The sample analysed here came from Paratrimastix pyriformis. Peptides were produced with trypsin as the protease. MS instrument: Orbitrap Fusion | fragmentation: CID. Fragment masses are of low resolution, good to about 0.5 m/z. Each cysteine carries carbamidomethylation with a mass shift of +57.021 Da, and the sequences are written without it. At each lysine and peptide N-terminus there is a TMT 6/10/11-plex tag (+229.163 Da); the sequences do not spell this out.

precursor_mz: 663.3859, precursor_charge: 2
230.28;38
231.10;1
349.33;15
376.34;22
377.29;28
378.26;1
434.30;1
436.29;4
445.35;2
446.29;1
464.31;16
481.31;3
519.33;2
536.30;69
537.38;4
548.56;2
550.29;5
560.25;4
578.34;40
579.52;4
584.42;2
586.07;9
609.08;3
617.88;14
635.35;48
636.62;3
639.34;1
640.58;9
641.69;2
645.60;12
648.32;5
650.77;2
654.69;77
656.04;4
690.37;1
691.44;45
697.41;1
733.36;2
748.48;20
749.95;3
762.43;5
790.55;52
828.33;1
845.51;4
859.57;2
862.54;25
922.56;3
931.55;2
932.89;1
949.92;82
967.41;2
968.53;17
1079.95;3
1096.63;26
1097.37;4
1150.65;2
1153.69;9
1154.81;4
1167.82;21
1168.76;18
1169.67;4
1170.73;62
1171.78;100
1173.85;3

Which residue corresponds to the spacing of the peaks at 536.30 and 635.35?
gap=99.05; residue=valine (V); residue mass=99.07

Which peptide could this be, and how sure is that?
FSNLVCK - secure, 99%

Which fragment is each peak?
a1+ at 349.33, y1+ at 376.34, b1+ at 377.29, b1+ M+1 at 378.26, a2+ at 436.29, b2+ at 464.31, y2+ at 536.30, y2+ M+1 at 537.38, a3+ at 550.29, b3-H2O+ at 560.25, b3+ at 578.34, b3+ M+1 at 579.52, y3+ at 635.35, precursor-H2O++ at 654.69, b4+ at 691.44, y4+ at 748.48, a5+ at 762.43, b5+ at 790.55, y5-NH3+ at 845.51, y5+ at 862.54, a6+ at 922.56, y6-H2O+ at 931.55